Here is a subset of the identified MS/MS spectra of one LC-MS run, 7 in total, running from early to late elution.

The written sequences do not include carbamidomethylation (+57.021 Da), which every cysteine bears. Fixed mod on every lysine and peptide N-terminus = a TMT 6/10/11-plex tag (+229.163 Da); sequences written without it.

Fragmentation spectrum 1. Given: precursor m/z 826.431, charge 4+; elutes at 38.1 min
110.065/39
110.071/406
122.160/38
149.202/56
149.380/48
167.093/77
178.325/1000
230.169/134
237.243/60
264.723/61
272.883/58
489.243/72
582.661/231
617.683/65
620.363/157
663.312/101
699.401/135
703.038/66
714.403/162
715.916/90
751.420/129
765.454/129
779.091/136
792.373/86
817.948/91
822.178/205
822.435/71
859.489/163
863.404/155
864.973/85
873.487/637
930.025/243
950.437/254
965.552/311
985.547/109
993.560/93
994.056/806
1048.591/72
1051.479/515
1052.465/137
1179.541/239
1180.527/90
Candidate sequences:
1. KNNRQPYAVSELAGHQTSAESWGTGR 90%
Mods: only the fixed ones
Intensity explained: 65%
Species: Homo sapiens
Ion assignments:
  994.056 b14^2
  873.487 b11^2
  1051.479 y10
  110.071 H immonium
  965.552 b13^2
  950.437 y9
  930.025 b12^2
  1179.541 y11
  582.661 b11^3
  822.178 precursor-17^4
  620.363 b12^3
  863.404 y8
  230.169 intact tag
  765.454 b9^2
  751.420 b16^3
  985.547 b14-17^2
  663.312 y6
  715.916 b8^2
  792.373 y7
  864.973 b11-17^2
  822.435 precursor-17^4 iso1

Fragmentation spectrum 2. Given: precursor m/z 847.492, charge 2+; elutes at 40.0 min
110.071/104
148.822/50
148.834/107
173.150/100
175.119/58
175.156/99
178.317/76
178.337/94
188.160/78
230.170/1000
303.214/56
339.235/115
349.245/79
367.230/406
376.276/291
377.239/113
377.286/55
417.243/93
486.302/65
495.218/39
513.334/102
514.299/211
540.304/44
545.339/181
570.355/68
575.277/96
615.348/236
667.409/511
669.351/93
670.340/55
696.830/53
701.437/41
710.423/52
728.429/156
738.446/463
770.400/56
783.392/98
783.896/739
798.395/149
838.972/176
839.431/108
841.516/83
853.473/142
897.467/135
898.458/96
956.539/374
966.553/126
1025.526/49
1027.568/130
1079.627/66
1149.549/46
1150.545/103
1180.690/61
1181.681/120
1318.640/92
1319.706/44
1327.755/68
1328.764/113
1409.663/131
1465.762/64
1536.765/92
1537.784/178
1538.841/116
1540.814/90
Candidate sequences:
1. HFTILDAPGHK 99%
Mods: only the fixed ones
Intensity explained: 53%
Ion assignments:
  230.170 intact tag
  667.409 y4
  738.446 y5
  367.230 b1
  956.539 b6
  376.276 y1
  615.348 b3
  514.299 b2
  838.972 precursor-17^2
  728.429 b4
  853.473 y6
  1027.568 b7
  966.553 y7
  339.235 a1
  110.071 H immonium
  513.334 y2
  841.516 b5
  1327.755 y10
  570.355 y3
  486.302 a2
  1180.690 y9
  710.423 b4-18

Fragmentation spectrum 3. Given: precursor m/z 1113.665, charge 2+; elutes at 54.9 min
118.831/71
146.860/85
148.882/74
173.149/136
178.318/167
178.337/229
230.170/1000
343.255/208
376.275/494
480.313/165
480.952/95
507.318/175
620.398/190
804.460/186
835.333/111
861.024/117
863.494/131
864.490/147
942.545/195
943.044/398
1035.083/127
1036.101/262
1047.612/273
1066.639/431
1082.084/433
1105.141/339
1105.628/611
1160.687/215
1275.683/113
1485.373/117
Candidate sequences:
1. LHKNDIAINELMK 99%
Mods: only the fixed ones
Intensity explained: 58%
Species: Homo sapiens
Ion assignments:
  230.170 intact tag
  376.275 y1
  1066.639 b5
  943.044 y12^2 iso1
  1105.141 precursor-17^2
  1047.612 y7
  1160.687 y8
  343.255 b1
  942.545 y12^2
  620.398 y3
  507.318 y2
  480.313 b2
  863.494 y5

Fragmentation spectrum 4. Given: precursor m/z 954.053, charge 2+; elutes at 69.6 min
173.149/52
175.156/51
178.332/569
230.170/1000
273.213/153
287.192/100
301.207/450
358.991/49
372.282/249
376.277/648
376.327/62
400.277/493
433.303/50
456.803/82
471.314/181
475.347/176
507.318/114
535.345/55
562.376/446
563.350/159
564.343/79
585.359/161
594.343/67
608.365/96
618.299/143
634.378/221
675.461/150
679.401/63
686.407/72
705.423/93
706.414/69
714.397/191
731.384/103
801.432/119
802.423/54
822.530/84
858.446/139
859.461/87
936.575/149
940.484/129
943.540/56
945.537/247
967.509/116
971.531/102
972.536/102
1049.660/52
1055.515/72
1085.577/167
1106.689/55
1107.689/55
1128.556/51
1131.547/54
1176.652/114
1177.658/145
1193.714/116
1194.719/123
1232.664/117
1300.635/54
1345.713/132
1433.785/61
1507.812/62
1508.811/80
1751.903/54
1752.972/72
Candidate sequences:
1. AVANESGLNFISVK 99%
Mods: only the fixed ones
Intensity explained: 65%
Species: Homo sapiens
Ion assignments:
  230.170 intact tag
  376.277 y1
  400.277 b2
  301.207 b1
  562.376 y3
  372.282 a2
  945.537 precursor-17^2
  714.397 b5
  471.314 b3
  475.347 y2
  1085.577 b9
  585.359 b4
  273.213 a1
  675.461 y4
  936.575 y6
  858.446 b7
  1345.713 b11
  1194.719 y9 iso1
  801.432 b6
  1232.664 b10
  1193.714 y9
  972.536 b8 iso1
  971.531 b8
  822.530 y5
  1508.811 y12 iso1
  686.407 a5
  1507.812 y12
  943.540 a8
  1107.689 y8 iso1
  1106.689 y8
  1049.660 y7
Probable second peptide in the scan: GLYAAFDCTATMK, 2+, precursor 953.99. Ions: y2 507.318, y3 608.365, b4 634.378, y4 679.401, y6 940.484, b7 967.509, y7 1055.515

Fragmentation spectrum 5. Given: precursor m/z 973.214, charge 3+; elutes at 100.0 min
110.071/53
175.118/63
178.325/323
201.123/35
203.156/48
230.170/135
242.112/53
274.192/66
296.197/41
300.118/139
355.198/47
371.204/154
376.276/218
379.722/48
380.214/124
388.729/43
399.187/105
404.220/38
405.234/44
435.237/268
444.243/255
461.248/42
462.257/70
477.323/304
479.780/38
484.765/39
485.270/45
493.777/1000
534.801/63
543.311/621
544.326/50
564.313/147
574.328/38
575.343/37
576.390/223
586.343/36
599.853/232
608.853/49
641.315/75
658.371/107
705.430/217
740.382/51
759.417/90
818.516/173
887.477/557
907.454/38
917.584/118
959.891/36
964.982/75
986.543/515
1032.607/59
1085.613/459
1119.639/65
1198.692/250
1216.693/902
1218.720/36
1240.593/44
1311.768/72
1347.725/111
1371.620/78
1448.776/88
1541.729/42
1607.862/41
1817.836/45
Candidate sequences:
1. LNSNTQVVLLSATMPSDVLEVTK 99%
Mods: only the fixed ones
Intensity explained: 55%
Species: Homo sapiens
Ion assignments:
  1216.693 y9
  887.477 b6
  986.543 b7
  1085.613 b8
  477.323 y2
  1198.692 b9
  599.853 y9-18^2
  576.390 y3
  376.276 y1
  705.430 y4
  818.516 y5
  300.118 internal-PSD
  230.170 intact tag
  917.584 y6
  1347.725 y10
  658.371 b4
  399.187 internal-PSDV
  759.417 b5
  1448.776 y11
  641.315 internal-PSDVLE
  1311.768 b10
  1119.639 y8
  1032.607 y7
  544.326 b3
  608.853 y9^2
  201.123 internal-LS

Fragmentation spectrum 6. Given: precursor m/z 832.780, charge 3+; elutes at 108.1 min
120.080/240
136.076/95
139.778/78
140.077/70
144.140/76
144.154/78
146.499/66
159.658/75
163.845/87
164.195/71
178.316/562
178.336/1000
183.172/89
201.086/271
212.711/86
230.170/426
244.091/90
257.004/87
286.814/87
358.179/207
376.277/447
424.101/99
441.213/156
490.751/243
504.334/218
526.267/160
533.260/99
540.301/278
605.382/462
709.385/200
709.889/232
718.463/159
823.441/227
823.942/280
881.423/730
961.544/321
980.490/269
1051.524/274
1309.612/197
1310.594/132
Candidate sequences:
1. FYPEDVAEELIQDITQK 99%
Mods: only the fixed ones
Intensity explained: 50%
Species: Homo sapiens
Ion assignments:
  881.423 b5
  605.382 y3
  376.277 y1
  230.170 intact tag
  961.544 y6
  540.301 b2
  1051.524 b7
  201.086 internal-AE
  980.490 b6
  120.080 F immonium
  504.334 y2
  1309.612 b9
  718.463 y4
  136.076 Y immonium
  244.091 internal-QD

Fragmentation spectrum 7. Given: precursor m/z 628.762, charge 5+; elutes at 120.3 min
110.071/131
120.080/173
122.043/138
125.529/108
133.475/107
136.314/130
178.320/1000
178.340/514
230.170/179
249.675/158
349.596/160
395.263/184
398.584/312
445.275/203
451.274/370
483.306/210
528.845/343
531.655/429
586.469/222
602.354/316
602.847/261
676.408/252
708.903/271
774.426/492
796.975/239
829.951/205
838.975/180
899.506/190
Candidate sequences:
1. IIGAKDHASIQMNVAEVDKVTGR 90%
Mods: only the fixed ones
Intensity explained: 50%
Species: Homo sapiens
Ion assignments:
  774.426 y12^2
  531.655 b11^3
  451.274 b9^3
  528.845 b6^2
  602.354 y9^2
  398.584 b7^3
  708.903 y11^2
  676.408 b9^2
  796.975 b11^2
  829.951 y13-17^2
  395.263 y5^2
  230.170 intact tag
  110.071 H immonium

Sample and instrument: Source species: Homo sapiens. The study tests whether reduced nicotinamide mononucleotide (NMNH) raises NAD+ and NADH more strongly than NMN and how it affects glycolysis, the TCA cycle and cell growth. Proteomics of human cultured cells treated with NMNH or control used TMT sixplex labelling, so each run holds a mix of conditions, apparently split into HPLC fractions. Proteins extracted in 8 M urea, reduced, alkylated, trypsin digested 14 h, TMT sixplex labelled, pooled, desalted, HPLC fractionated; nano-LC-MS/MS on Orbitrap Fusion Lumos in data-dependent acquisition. Recorded for this sample: material: cultured cells. Digestion of the proteins employed trypsin. Instrument used: Orbitrap Fusion Lumos. Fragmentation used: HCD.